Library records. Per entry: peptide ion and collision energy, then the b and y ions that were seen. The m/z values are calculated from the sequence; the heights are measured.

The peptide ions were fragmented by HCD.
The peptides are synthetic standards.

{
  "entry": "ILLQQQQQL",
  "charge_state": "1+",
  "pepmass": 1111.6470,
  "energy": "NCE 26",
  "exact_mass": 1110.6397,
  "ms2": [[132.102, 1, "y(1)"], [227.175, 18, "b(2)"], [260.160, 13, "y(2)"], [340.259, 12, "b(3)"], [388.219, 17, "y(3)"], [468.318, 32, "b(4)"], [516.278, 36, "y(4)"], [596.377, 65, "b(5)"], [644.336, 52, "y(5)"], [724.435, 100, "b(6)"], [772.395, 34, "y(6)"], [852.494, 92, "b(7)"], [885.479, 37, "y(7)"], [980.552, 79, "b(8)"], [998.563, 6, "y(8)"]]
}

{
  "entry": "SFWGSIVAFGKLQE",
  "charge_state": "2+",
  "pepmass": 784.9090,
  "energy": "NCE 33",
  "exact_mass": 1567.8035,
  "ms2": [[148.060, 11, "y(1)"], [235.108, 32, "b(2)"], [276.119, 23, "y(2)"], [389.203, 13, "y(3)"], [421.187, 22, "b(3)"], [478.208, 42, "b(4)"], [517.298, 62, "y(4)"], [565.241, 20, "b(5)"], [574.320, 100, "y(5)"], [667.859, 2, "y(12)^2"], [678.325, 11, "b(6)"], [721.388, 75, "y(6)"], [777.393, 7, "b(7)"], [792.425, 90, "y(7)"], [848.430, 5, "b(8)"], [891.493, 75, "y(8)"], [1004.578, 20, "y(9)"], [1091.609, 16, "y(10)"], [1148.631, 35, "y(11)"], [1293.699, 7, "b(12)"], [1334.710, 11, "y(12)"]]
}

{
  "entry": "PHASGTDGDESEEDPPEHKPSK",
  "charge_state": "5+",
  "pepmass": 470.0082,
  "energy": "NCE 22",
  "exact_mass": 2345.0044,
  "ms2": [[147.113, 1, "y(1)"], [197.098, 1, "b(4)^2"], [225.608, 1, "b(5)^2"], [235.119, 3, "b(2)"], [276.132, 3, "b(6)^2"], [298.679, 1, "y(5)^2"], [306.156, 2, "b(3)"], [307.171, 9, "y(8)^3"], [331.198, 2, "y(3)"], [333.646, 8, "b(7)^2"], [345.514, 2, "y(9)^3"], [362.156, 3, "b(8)^2"], [388.528, 2, "y(10)^3"], [393.188, 2, "b(4)"], [411.727, 5, "y(7)^2"], [419.670, 20, "b(9)^2"], [431.542, 2, "y(11)^3"], [450.210, 6, "b(5)"], [459.293, 1, "y(4)"], [460.253, 100, "y(8)^2"], [460.553, 6, "y(12)^3"], [484.191, 17, "b(10)^2"], [503.567, 1, "y(13)^3"], [517.767, 22, "y(9)^2"], [527.707, 8, "b(11)^2"], [551.257, 4, "b(6)"], [560.916, 2, "y(15)^3"], [582.288, 33, "y(10)^2"], [592.229, 5, "b(12)^2"], [596.352, 1, "y(5)"], [599.259, 4, "y(16)^3"], [646.810, 15, "y(11)^2"], [656.750, 2, "b(13)^2"], [666.284, 3, "b(7)"], [690.326, 14, "y(12)^2"], [714.263, 1, "b(14)^2"], [723.306, 2, "b(8)"], [754.847, 2, "y(13)^2"], [822.447, 2, "y(7)"], [838.333, 5, "b(9)"], [919.500, 2, "y(8)"], [967.375, 1, "b(10)"]]
}

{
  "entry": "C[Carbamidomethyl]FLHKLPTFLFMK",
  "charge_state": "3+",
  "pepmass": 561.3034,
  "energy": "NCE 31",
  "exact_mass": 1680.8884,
  "ms2": [[147.113, 51, "y(1)"], [278.153, 12, "y(2)"], [308.106, 23, "b(2)"], [343.676, 11, "b(5)^2"], [400.218, 55, "b(6)^2"], [425.222, 12, "y(3)"], [442.241, 58, "y(7)^2"], [538.306, 22, "y(4)"], [558.249, 11, "b(4)"], [572.802, 8, "b(9)^2"], [631.360, 21, "y(10)^2"], [685.374, 41, "y(5)"], [686.344, 40, "b(5)"], [687.902, 12, "y(11)^2"], [786.422, 33, "y(6)"], [799.428, 12, "b(6)"], [883.475, 100, "y(7)"], [996.559, 13, "y(8)"], [1124.654, 12, "y(9)"]]
}

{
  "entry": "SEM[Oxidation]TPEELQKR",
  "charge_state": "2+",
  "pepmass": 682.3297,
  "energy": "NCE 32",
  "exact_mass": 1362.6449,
  "ms2": [[175.119, 8, "y(1)"], [217.082, 10, "b(2)"], [303.214, 3, "y(2)"], [364.117, 14, "b(3)"], [431.272, 5, "y(3)"], [450.251, 16, "y(7)^2"], [465.165, 7, "b(4)"], [500.775, 6, "y(8)^2"], [544.357, 8, "y(4)"], [574.292, 13, "y(9)^2"], [638.814, 2, "y(10)^2"], [802.442, 6, "y(6)"], [899.495, 100, "y(7)"], [933.387, 1, "b(8)"], [1000.542, 24, "y(8)"], [1147.578, 4, "y(9)"]]
}

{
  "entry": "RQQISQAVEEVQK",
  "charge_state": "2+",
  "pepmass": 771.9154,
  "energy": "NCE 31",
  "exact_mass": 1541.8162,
  "ms2": [[147.113, 50, "y(1)"], [275.171, 71, "y(2)"], [285.167, 6, "b(2)"], [371.204, 5, "b(6)^2"], [374.240, 45, "y(3)"], [406.722, 46, "b(7)^2"], [413.226, 8, "b(3)"], [456.257, 36, "b(8)^2"], [503.282, 31, "y(4)"], [520.778, 37, "b(9)^2"], [526.310, 26, "b(4)"], [585.299, 31, "b(10)^2"], [613.342, 11, "b(5)"], [632.325, 24, "y(5)"], [634.833, 4, "b(11)^2"], [698.863, 1, "b(12)^2"], [731.393, 8, "y(6)"], [741.400, 32, "b(6)"], [802.430, 6, "y(7)"], [812.437, 61, "b(7)"], [911.506, 59, "b(8)"], [930.489, 2, "y(8)"], [1017.521, 6, "y(9)"], [1040.548, 50, "b(9)"], [1130.605, 1, "y(10)"], [1169.591, 100, "b(10)"], [1258.664, 1, "y(11)"], [1268.659, 60, "b(11)"], [1386.722, 2, "y(12)"], [1396.718, 26, "b(12)"]]
}

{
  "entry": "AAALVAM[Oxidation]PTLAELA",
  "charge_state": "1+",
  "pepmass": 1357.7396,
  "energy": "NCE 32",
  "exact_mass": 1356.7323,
  "ms2": [[143.081, 10, "b(2)"], [214.119, 64, "b(3)"], [327.203, 89, "b(4)"], [426.271, 90, "b(5)"], [497.308, 100, "b(6)"], [644.344, 62, "b(7)"], [714.403, 49, "y(7)"]]
}